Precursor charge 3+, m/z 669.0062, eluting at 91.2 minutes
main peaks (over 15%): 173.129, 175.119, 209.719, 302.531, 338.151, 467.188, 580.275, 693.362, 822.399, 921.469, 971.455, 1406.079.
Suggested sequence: RQDGLTGENLVELLEM[+31.9898]R [highly likely]
Modifications: dioxidation on M16
Monoisotopic mass: 2003.9946 Da
Share of listed intensity explained: 79%
Cleavages seen: 8 of 16
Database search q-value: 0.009
Measured neutral mass: 2003.997 Da
Stretches of unproven order: R1-N9
Marked peaks:
mz,ion
175.119,y1
338.151,y2
467.188,y3
580.275,y4
693.362,y5
822.399,y6
921.469,y7
971.455,b9

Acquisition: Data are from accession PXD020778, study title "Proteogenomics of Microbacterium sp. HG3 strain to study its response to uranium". The sample was prepared from Microbacterium sp. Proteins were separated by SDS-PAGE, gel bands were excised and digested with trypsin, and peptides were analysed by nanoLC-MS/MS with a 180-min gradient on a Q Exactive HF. Sample conditions: strain: HG3. Peptides were produced with trypsin as the protease. Note that the instrument was Q Exactive HF.